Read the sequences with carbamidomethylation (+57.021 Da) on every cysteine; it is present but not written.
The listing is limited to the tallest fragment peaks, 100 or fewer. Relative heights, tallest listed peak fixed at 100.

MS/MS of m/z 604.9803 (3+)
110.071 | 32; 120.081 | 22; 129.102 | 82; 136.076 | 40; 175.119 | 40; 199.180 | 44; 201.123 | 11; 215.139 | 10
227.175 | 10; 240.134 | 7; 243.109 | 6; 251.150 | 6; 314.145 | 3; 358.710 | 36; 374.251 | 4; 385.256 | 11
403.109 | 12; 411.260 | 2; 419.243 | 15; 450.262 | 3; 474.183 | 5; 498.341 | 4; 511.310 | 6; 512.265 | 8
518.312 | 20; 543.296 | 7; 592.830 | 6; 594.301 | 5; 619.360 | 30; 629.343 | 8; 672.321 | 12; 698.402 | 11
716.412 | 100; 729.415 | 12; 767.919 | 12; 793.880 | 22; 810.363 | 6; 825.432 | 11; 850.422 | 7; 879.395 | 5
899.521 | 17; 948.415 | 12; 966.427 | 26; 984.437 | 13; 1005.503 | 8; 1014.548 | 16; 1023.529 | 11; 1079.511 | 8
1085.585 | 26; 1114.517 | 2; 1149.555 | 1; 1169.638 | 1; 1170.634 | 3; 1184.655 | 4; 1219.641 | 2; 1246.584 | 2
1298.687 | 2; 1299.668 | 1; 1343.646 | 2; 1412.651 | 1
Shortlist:
#1 LLGDDDVADGLAFHAKR (very strong, 99%)
Mods: none
Calculated mass: 1811.9166 Da
Error: +1.4 ppm
Matched intensity: 34%
Backbone bonds with an ion: 11 of 16
Taxon: Homo sapiens
Observed mass: 1811.919 Da
Order not shown by the fragments: G3-D5, G10-L11, A12-F13, A15-K16
Ion assignments:
175.119	y1
374.251	y3
511.310	y4
729.415	y6
899.521	y8
450.262	y8++
1014.548	y9
1085.585	y10
543.296	y10++
1184.655	y11
592.830	y11++
1299.668	y12
793.880	y15++
850.422	y16++
227.175	b2
199.180	a2
403.109	internal-GDDD
110.071	H immonium
120.081	F immonium

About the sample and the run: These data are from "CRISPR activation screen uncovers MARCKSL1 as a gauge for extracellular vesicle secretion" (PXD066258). Sample organism: Homo sapiens. Enzymatic digestion was performed using trypsin. Peptides were fragmented with HCD.